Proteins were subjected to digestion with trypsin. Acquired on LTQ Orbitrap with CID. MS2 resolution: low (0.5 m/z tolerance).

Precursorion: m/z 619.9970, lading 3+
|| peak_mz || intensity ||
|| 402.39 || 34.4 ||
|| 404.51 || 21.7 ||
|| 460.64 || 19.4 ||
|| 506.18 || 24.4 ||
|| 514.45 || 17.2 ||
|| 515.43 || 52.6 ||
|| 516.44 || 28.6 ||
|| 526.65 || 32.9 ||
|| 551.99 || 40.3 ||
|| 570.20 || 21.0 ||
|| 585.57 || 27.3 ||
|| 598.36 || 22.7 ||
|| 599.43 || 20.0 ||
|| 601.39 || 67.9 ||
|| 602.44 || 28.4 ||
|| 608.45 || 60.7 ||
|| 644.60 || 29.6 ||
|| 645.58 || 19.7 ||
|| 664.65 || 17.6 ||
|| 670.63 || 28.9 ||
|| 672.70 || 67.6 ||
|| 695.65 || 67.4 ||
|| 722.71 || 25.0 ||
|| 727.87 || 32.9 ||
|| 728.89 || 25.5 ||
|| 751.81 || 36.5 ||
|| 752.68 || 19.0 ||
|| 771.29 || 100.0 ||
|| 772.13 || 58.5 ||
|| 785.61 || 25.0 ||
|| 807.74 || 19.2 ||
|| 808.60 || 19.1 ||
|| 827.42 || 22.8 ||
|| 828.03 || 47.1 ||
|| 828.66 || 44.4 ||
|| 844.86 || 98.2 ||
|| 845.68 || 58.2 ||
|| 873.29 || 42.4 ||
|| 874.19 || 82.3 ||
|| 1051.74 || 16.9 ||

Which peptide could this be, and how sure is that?
IGWIIHAMEYELQVR
Probability: 99%

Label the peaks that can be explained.
402.39 (y3), 404.51 (y6(2+)), 515.43 (y4), 526.65 (b9(2+)), 570.20 (y9(2+)), 644.60 (y5), 672.70 (b11(2+)), 751.81 (y12(2+)), 807.74 (y6), 844.86 (y13(2+)), 873.29 (y14(2+)), 1051.74 (b9)